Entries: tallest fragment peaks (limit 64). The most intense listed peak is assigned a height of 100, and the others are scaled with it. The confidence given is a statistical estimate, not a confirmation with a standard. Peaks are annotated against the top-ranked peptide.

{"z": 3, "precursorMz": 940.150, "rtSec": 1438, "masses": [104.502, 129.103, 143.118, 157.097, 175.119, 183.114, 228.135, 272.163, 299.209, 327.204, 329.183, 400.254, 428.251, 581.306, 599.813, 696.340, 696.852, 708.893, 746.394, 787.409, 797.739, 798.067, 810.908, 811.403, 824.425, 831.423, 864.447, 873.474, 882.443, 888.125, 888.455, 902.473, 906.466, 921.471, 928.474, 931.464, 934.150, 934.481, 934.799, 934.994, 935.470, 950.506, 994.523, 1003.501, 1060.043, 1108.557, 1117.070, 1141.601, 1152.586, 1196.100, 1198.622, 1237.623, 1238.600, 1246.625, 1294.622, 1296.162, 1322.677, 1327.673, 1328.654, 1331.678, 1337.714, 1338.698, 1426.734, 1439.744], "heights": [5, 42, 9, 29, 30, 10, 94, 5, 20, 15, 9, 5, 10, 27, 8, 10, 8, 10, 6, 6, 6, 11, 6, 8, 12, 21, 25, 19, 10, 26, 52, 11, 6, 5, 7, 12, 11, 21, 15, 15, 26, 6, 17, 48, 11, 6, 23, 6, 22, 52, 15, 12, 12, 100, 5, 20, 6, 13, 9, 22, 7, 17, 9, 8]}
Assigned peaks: a2 = 129.10; b2 = 157.10; y1 = 175.12; b3 = 228.14; internal AVT = 272.16; a4 = 299.21; b4 = 327.20; a5 = 400.25; b5 = 428.25; y4 = 581.31; y10^2+ = 599.81; y5 = 696.34; b14^2+ = 696.85; b15^2+ = 746.39; y13^2+ = 787.41; b16^2+ = 810.91; b16^2+ M+1 = 811.40; y6 = 824.43; y23^3+ = 864.45; y24^3+ = 888.13; y24^3+ M+1 = 888.46; y15^2+ = 906.47; p-18^3+ = 934.15; p-17^3+ = 934.48; b10 = 950.51; y8 = 994.52; y17^2+ = 1003.50; y18^2+ = 1060.04; y19^2+ = 1117.07; y9 = 1141.60; y20^2+ = 1152.59; y21^2+ = 1196.10; y10 = 1198.62; y22-18^2+ = 1237.62; y22^2+ = 1246.63; y23^2+ = 1296.16; b25^2+ = 1322.68; y11 = 1327.67; y24^2+ = 1331.68; y12 = 1426.73
Sequence: GVAVTSANIHGTHFVEGFGIKDYKDR - very strong, 99%
Chemical formula: C126H192N36O38
Share of listed intensity explained: 76%
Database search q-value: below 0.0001
Source protein: Type-2 serine--tRNA ligase (serS, O30520)
Taxon: Methanococcus maripaludis

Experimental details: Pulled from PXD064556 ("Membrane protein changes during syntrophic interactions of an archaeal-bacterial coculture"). The study's record names Nitratidesulfovibrio vulgaris str. Hildenborough and Methanococcus maripaludis S2. Sample details: treatment: monoculture; material: whole cells; medium: CCMA medium, anaerobic, 37 °C; time: stationary phase. For digestion, trypsin was used. Run on Orbitrap Exploris 480, fragmented with HCD.